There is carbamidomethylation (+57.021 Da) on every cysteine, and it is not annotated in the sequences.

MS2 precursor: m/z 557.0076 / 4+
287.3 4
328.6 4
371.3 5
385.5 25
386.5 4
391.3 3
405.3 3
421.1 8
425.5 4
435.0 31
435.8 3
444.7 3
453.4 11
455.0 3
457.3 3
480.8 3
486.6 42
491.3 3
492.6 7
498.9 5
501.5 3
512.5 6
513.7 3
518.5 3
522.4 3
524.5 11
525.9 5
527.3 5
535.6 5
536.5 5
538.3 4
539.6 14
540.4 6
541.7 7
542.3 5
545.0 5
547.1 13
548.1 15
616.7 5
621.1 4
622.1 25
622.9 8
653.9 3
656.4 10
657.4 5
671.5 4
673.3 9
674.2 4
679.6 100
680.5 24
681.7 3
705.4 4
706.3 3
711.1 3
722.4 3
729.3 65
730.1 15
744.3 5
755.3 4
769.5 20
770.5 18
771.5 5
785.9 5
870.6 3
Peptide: FHGGWALVDCDPSLTDAAHR
Probability: 80%
Measured neutral mass: 2224.001 Da
Assignments:
385.5 b7++
435.0 b8++
453.4 y12+++
486.6 y13+++
622.1 y11++
656.4 b6
657.4 b6 13C
679.6 y12++
729.3 y13++
769.5 b7 or b14-H2O++
870.6 y8

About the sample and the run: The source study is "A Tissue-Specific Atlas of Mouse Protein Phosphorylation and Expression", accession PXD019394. The sample originates from Mus musculus. Digestion enzyme: trypsin. MS2 spectra: CID, acquired on LTQ Orbitrap. The fragment scans are low resolution (about ±0.5 m/z).